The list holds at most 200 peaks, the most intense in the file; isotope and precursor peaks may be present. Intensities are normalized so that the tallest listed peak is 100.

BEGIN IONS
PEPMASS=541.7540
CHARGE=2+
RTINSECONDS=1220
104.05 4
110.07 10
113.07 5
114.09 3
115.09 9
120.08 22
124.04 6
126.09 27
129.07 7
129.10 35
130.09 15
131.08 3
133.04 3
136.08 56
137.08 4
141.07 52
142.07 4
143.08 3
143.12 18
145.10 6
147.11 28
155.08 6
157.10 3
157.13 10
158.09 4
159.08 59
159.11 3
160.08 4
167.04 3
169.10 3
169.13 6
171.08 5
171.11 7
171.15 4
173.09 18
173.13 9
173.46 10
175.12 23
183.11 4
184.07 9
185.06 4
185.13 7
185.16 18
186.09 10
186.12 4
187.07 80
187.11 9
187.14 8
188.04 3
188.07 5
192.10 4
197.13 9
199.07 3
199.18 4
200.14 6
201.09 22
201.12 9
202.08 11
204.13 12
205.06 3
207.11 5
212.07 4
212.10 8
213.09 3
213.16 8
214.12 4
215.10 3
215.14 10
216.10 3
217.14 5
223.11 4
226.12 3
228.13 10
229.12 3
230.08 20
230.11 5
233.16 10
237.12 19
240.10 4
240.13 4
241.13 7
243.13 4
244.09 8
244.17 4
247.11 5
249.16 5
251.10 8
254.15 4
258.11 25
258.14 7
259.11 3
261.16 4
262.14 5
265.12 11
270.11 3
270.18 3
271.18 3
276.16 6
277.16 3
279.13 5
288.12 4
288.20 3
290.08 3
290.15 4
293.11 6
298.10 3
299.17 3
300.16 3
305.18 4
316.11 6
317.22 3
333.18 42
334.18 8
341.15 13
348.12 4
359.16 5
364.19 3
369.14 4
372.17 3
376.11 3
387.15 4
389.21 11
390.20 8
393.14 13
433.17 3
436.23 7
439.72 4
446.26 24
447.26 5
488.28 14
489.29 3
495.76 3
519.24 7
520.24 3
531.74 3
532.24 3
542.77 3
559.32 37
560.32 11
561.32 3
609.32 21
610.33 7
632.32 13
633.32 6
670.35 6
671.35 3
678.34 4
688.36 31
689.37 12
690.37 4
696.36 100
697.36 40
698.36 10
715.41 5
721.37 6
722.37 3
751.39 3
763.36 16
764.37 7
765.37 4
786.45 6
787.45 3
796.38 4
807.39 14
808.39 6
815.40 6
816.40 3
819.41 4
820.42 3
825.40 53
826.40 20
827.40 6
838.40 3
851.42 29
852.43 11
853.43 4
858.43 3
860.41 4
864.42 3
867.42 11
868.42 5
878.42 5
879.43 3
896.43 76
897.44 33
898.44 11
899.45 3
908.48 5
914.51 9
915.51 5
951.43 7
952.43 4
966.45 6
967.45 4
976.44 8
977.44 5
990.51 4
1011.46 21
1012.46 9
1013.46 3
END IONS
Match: ADAESYLGEK
Certainty: almost certain, 99%
Modifications: none
Formula: C46H71N11O19
Calculated monoisotopic mass: 1081.4928 Da
Backbone bonds with an ion: 9 of 9
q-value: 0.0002
Observed mass: 1081.493 Da
Order not shown by the fragments: none
Fragment ions:
- 147.11: y1+
- 276.16: y2+
- 333.18: y3+
- 446.26: y4+
- 609.32: y5+
- 696.36: y6+
- 825.40: y7+
- 896.43: y8+
- 1011.46: y9+
- 187.07: b2+
- 258.11: b3+
- 387.15: b4+
- 129.10: y1-H2O+
- 130.09: y1-NH3+
- 258.14: y2-H2O+
- 678.34: y6-H2O+
- 807.39: y7-H2O+
- 878.42: y8-H2O+
- 439.72: y8-H2O++
- 240.10: b3-H2O+
- 369.14: b4-H2O+
- 159.08: a2+
- 230.11: a3+
- 359.16: a4+
- 143.12: int. LG-CO
- 171.11: int. LG
- 173.09: int. AE-CO
- 201.09: int. AE
- 223.11: int. SY-CO
- 249.16: int. YL-CO
- 251.10: int. SY
- 270.11: int. AES-H2O
- 277.16: int. YL
- 288.12: int. AES
- 298.10: int. DAE-H2O
- 300.16: int. LGE
- 316.11: int. DAE
- 364.19: int. SYL
- 136.08: Y immonium
- 137.08: Y immonium M+1
- 160.08: a2+ M+1
- 259.11: b3+ M+1
- 334.18: y3+ M+1
- 447.26: y4+ M+1
- 610.33: y5+ M+1
- 697.36: y6+ M+1
- 698.36: y6+ M+2
- 808.39: y7-H2O+ M+1
- 826.40: y7+ M+1
- 827.40: y7+ M+2
- 879.43: y8-H2O+ M+1
- 897.44: y8+ M+1
- 898.44: y8+ M+2
- 899.45: y8+ M+3
- 1012.46: y9+ M+1
- 1013.46: y9+ M+2
Likely co-fragmented peptide: GAGMMLEGADK, 2+, precursor 540.25. Ions: b2+ 129.07, b3+ 186.09, y2+ 262.14, y4+ 390.20, y5+ 519.24, y6+ 632.32, y7+ 763.36, y9+ 951.43

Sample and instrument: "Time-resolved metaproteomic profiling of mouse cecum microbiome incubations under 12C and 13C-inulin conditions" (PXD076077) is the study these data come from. The digestion used trypsin. Peptides were fragmented with HCD and the spectra were recorded on Orbitrap Fusion.